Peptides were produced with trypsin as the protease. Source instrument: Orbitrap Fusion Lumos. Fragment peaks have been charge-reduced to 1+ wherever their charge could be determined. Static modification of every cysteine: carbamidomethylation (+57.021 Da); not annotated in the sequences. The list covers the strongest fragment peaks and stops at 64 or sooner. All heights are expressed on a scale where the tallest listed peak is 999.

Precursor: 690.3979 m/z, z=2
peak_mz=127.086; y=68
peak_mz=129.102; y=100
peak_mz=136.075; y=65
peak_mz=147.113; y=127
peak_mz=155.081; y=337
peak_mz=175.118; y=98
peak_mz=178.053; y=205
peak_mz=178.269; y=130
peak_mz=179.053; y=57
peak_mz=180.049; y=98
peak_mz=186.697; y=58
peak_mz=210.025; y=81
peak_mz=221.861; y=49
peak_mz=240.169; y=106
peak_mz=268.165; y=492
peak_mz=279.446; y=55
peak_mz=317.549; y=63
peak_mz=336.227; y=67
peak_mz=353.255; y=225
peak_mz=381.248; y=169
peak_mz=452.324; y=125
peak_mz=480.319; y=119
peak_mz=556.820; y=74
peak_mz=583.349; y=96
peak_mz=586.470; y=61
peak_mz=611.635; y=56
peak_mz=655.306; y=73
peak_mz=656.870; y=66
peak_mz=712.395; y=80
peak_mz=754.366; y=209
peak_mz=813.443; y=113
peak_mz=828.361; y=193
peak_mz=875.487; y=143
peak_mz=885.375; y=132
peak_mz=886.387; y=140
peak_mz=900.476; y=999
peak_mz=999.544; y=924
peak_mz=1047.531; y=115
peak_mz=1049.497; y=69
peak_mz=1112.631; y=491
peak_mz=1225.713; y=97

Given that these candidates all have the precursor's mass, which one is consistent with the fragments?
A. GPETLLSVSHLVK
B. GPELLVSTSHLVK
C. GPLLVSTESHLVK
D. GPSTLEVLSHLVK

Choice C, GPLLVSTESHLVK.

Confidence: near certain
Assigned peaks: a2 = 127.086, y1-18 = 129.102, y1 = 147.113, b2 = 155.081, a3 = 240.169, b3 = 268.165, a4 = 353.255, b4 = 381.248, a5 = 452.324, b5 = 480.319, y10^2 = 556.820, y5 = 583.349, y6 = 712.395, y7 = 813.443, y8 = 900.476, y9 = 999.544, y10 = 1112.631, y11 = 1225.713